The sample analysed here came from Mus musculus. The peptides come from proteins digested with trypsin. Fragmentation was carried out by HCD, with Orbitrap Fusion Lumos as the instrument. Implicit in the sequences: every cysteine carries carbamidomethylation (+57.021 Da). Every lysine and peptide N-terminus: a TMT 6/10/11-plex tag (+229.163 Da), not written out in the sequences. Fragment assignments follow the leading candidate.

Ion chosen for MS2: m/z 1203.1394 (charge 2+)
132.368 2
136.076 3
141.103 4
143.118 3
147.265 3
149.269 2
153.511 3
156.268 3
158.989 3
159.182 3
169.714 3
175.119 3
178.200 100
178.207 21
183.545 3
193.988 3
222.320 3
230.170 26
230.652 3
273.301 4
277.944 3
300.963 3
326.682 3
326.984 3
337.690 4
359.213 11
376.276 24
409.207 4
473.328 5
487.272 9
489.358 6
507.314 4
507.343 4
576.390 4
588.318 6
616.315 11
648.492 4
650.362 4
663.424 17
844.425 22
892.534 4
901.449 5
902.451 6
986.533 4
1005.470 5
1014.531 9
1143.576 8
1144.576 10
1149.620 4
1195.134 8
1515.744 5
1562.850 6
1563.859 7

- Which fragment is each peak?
  y1 376.28
y2 489.36
y3 576.39
y4 663.42
y8 1149.62
b1 359.21
b2 487.27
b3 616.32
b5 844.43
b6 901.45
b7 1014.53
b8 1143.58
a3 588.32
a7 986.53
tag ion 230.17
b8 M+1 1144.58

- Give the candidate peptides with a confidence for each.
  EQELDGLELEELDSSIK
Certainty: high
Alternative assignments: none found

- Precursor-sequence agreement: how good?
  The theoretical m/z is 1203.1386, which gives an error of +0.7 ppm.